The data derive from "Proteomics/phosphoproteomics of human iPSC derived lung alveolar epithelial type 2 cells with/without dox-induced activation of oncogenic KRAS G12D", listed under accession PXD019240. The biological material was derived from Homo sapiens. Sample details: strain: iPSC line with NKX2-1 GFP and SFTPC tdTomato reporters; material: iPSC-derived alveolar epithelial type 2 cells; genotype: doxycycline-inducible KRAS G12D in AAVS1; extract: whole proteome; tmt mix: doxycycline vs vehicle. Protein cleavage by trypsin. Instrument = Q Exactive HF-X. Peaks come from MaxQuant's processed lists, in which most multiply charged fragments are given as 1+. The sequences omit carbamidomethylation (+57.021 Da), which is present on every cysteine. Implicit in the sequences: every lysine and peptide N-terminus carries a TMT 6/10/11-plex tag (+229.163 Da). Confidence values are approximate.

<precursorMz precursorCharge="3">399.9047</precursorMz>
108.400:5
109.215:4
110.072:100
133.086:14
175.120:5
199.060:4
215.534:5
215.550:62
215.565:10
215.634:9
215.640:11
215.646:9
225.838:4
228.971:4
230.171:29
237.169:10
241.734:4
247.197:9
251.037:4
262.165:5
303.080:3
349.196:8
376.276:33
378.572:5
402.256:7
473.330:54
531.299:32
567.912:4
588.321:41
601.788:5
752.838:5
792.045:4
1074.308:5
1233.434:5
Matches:
- TAEGHPK (prob. 95%)
PTMs: only the fixed ones | Molecular formula: C47[13C]8H90N12[15N]2O15 | Calculated mass: 1196.6919 Da | Explained intensity: 59% | Backbone bonds with an ion: 5 of 6 | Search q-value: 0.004 | From protein: RNA-binding protein 34 (RBM34, P42696) | Order taken from the database: T1-A2
Fragment annotation:
108.400:5 none
109.215:4 none
110.072:100 imm H
133.086:14 none
175.120:5 none
199.060:4 none
215.534:5 none
215.550:62 none
215.565:10 none
215.634:9 none
215.640:11 none
215.646:9 none
225.838:4 none
228.971:4 none
230.171:29 tag ion
237.169:10 y2 2+
241.734:4 none
247.197:9 none
251.037:4 none
262.165:5 none
303.080:3 none
349.196:8 none
376.276:33 y1
378.572:5 none
402.256:7 b2
473.330:54 y2
531.299:32 b3
567.912:4 none
588.321:41 b4
601.788:5 none
752.838:5 none
792.045:4 none
1074.308:5 none
1233.434:5 none